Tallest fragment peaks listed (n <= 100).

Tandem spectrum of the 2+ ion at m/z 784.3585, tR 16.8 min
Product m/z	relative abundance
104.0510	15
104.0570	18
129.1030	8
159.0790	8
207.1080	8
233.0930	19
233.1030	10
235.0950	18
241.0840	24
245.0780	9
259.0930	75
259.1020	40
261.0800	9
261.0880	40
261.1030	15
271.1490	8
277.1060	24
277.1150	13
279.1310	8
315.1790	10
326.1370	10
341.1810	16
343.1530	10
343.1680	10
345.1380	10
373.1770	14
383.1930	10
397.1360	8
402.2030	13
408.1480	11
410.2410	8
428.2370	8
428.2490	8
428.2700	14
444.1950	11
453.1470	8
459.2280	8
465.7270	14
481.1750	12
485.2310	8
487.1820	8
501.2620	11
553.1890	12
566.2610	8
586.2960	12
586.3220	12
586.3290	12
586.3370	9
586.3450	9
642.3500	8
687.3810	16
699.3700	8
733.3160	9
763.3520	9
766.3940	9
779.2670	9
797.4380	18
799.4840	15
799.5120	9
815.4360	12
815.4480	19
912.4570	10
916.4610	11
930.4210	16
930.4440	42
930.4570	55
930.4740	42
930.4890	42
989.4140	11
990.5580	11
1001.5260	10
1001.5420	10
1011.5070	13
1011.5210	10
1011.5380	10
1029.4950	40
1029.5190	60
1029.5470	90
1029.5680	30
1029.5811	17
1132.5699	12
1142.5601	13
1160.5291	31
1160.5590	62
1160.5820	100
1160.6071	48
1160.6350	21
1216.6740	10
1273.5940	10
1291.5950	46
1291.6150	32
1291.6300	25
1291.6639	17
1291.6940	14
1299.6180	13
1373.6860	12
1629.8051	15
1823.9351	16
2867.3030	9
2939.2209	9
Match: KGEISATQDVMMEE, almost certain, 99%
PTMs: none
Theoretical neutral mass: 1566.6906 Da
Bonds covered: 8 of 13
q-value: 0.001
Organism: Homo sapiens
Residues whose order the peaks leave open: K1-I4, S5-A6
Marked peaks: 259.0930 = y2-H2O | 1160.5590 = b11 | 1029.5190 = b10 | 930.4570 = b9 | 1291.5950 = b12 | 277.1060 = y2 | 797.4380 = b8-H2O | 687.3810 = b7 | 104.0510 = imm(M) | 465.7270 = b9 2+ | 1142.5601 = b11-H2O | 1011.5070 = b10-H2O | 815.4360 = b8 | 1132.5699 = a11 | 586.3220 = b6 | 408.1480 = y3 | 1273.5940 = b12-H2O | 1001.5260 = a10 | 345.1380 = int TQD | 343.1680 = int QDV | 912.4570 = b9-H2O | 428.2490 = b4 | 410.2410 = b4-H2O

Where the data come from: The sample was taken from Homo sapiens. The sample: run type: fraction series; strain: IHW09063; material: HLA-homozygous B lymphoblastoid cells; medium: RPMI with 15% fetal bovine serum and sodium pyruvate; extract: HLA-DQ-bound peptides (SPVL3 antibody affinity eluate); fraction: RP-HPLC fraction 19. Undigested sample; no protease applied. Data acquired on TripleTOF 5600.